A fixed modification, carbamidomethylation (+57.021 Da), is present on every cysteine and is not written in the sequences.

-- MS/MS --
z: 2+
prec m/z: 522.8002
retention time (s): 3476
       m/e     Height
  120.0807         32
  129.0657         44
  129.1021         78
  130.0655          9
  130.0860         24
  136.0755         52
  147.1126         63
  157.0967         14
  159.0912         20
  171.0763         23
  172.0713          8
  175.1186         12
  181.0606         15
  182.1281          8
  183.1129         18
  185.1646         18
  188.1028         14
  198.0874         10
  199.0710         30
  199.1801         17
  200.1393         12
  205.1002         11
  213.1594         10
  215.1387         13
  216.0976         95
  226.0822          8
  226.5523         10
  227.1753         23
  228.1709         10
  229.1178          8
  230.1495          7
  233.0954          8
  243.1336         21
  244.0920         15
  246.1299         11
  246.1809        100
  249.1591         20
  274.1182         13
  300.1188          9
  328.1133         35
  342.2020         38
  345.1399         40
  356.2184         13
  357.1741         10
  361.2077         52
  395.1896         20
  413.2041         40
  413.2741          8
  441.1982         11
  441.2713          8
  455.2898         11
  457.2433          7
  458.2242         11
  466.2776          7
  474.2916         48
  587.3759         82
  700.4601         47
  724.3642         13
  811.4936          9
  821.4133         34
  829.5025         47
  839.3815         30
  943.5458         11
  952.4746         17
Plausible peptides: {"TNELLIDVK": 0.99}
Mods: none
Theoretical neutral mass: 1043.5863 Da
Precursor mass error: -0.4 ppm
Backbone bonds with an ion: 8 of 8
Protein match: Theronine dehydrogenase-like Zn-dependent dehydrogenase (Ferpe_0540, H9UAY5)
Protein positions: 36-44
Organism: Fervidobacterium pennivorans
Cleavage: one end was not made by the enzyme
Assignments: 129.1021 [y1-H2O] | 130.0860 [y1-NH3] | 147.1126 [y1] | 188.1028 [a2] | 198.0874 [b2-H2O] | 199.0710 [b2-NH3] | 199.1801 [LL-CO internal] | 215.1387 [EL-CO internal] | 216.0976 [b2] | 226.0822 [NE-H2O internal] | 227.1753 [LL internal] | 228.1709 [y2-H2O] | 229.1178 [ID internal] | 243.1336 [EL internal] | 244.0920 [NE internal] | 246.1809 [y2] | 328.1133 [b3-NH3] | 342.2020 [LID internal] | 345.1399 [b3] | 356.2184 [ELL internal] | 357.1741 [NEL internal] | 361.2077 [y3] | 441.1982 [b4-NH3] | 441.2713 [LIDV internal] | 458.2242 [b4] | 474.2916 [y4] | 587.3759 [y5] | 700.4601 [y6] | 811.4936 [y7-H2O] | 829.5025 [y7] | 943.5458 [y8]

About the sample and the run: organism=Fervidobacterium pennivorans DSM 9078. Conditions of this sample: strain: DSM 9078; genome: CP003260. Proteins were proteolysed with trypsin. The data come from Orbitrap Exploris 480.